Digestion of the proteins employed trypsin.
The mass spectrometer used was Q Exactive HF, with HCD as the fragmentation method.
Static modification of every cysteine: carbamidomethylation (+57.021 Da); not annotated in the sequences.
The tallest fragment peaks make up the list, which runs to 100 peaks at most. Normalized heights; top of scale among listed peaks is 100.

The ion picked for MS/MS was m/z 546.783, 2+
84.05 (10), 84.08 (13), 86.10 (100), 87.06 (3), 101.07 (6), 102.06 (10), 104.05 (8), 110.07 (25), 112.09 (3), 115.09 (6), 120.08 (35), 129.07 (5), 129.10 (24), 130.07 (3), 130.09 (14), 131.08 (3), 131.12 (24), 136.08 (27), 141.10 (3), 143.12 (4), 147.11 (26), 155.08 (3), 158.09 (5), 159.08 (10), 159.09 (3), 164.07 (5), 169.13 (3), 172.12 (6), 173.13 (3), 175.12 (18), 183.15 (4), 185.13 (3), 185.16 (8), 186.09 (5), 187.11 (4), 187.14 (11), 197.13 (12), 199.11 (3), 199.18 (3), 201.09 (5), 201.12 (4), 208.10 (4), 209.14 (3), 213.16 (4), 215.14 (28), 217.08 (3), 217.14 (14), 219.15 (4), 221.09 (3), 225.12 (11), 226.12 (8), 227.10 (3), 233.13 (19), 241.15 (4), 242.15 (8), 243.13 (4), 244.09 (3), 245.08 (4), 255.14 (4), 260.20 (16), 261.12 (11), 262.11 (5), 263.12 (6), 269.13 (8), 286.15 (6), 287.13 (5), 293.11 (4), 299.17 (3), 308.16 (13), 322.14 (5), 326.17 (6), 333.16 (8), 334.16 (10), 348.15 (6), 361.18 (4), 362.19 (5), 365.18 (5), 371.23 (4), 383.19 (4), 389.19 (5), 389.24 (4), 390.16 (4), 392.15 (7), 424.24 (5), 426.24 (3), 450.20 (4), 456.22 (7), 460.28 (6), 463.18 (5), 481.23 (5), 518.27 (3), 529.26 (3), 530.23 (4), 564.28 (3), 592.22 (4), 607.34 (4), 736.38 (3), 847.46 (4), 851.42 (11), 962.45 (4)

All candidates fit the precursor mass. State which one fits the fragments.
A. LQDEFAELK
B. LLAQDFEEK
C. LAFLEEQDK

(A)
Totals of matched b and y ions: 8 for A, 1 for B and 2 for C.

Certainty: 99%
Labelled peaks: 84.05 [immonium E-H2O] | 84.08 [immonium K-NH3] | 86.10 [immonium L/I] | 101.07 [immonium Q] | 102.06 [immonium E] | 120.08 [immonium F] | 129.10 [y1-H2O] | 130.09 [y1-NH3] | 147.11 [y1] | 225.12 [b2-NH3] | 242.15 [b2] | 260.20 [y2] | 348.15 [internal EFA] | 371.23 [y3-H2O] | 389.24 [y3] | 392.15 [internal DEF] | 460.28 [y4] | 463.18 [internal DEFA] | 481.23 [y8-H2O 2+] | 607.34 [y5] | 736.38 [y6] | 851.42 [y7] | 962.45 [y8-NH3]